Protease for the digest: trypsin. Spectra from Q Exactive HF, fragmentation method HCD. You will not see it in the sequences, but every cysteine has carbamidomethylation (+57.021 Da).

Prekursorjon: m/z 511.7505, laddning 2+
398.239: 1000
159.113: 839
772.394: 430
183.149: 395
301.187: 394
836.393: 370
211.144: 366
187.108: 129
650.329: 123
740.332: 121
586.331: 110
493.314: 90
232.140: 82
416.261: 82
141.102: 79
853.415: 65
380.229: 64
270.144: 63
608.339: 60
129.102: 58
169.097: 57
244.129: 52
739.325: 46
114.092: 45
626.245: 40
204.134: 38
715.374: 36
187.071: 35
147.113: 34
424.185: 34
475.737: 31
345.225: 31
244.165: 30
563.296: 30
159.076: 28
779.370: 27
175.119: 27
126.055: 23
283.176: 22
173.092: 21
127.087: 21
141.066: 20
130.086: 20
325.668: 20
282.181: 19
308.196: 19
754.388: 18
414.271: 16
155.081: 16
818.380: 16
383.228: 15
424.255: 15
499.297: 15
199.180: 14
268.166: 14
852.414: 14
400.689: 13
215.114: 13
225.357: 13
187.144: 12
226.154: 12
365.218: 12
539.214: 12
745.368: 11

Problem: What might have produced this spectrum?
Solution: SVGESM(ox)ALGR [0.99]

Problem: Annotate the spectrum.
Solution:
| m/z | ion |
|---|---|
| 175.119 | y1 |
| 232.140 | y2 |
| 345.225 | y3 |
| 416.261 | y4 |
| 563.296 | y5 |
| 650.329 | y6 |
| 325.668 | y6++ |
| 779.370 | y7 |
| 836.393 | y8 |
| 187.108 | b2 |
| 244.129 | b3 |
| 215.114 | y2-NH3 |
| 499.297 | y5-CH4SO |
| 586.331 | y6-CH4SO |
| 715.374 | y7-CH4SO |
| 772.394 | y8-CH4SO |
| 818.380 | y8-H2O |
| 169.097 | b2-H2O |
| 159.113 | a2 |